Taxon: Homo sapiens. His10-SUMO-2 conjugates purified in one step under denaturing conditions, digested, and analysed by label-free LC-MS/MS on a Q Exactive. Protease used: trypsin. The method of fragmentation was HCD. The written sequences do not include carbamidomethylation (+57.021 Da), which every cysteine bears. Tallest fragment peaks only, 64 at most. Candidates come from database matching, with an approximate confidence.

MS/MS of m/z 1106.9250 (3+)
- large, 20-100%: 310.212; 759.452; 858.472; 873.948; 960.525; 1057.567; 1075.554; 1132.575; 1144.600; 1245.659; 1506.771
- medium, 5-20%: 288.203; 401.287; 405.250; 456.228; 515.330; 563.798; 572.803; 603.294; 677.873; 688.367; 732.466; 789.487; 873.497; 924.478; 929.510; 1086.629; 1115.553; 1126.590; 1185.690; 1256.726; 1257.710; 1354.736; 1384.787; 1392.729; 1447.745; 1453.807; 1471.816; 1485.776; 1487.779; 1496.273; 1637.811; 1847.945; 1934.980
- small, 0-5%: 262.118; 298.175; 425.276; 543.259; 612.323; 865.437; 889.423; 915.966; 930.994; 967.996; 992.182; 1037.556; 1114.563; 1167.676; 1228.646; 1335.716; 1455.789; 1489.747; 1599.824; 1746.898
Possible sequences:
* LTIPPPLGPEAVAQSPLMNFLGDSNPFNLLR (prob. 0.99)
Molecular formula: C152H240N38O43S | Calculated monoisotopic mass: 3317.7482 Da | Mass error: +1.5 ppm | Intensity explained: 70% | Source protein: B-cell lymphoma/leukemia 11B (BCL11B, Q9C0K0) | Stretches of unproven order: L1-I3, P5-L7, P9-A11, P16-L17, P26-F27, L30-R31
Peak assignments:
1132.575 → y10
1245.659 → y11
759.452 → y6
960.525 → y8
1506.771 → y13
1075.554 → y9
310.212 → b3-18
1392.729 → y12
1471.816 → b15
873.497 → y7
924.478 → y16^2
1847.945 → y16
1496.273 → y28^2
1185.690 → b12
288.203 → y2
1384.787 → b14
456.228 → PLMN internal
405.250 → IPPP internal
515.330 → y4
1637.811 → y14
401.287 → y3
1453.807 → b15-18
789.487 → b8
1115.553 → y10-17
1256.726 → b13
1447.745 → y27^2
732.466 → b7
1934.980 → y17
1086.629 → b11
603.294 → PLMNF internal
1167.676 → b12-18
967.996 → y17^2
1114.563 → y10-18
915.966 → y16-17^2
1489.747 → y13-17
298.175 → SPL internal
425.276 → b4
262.118 → NF internal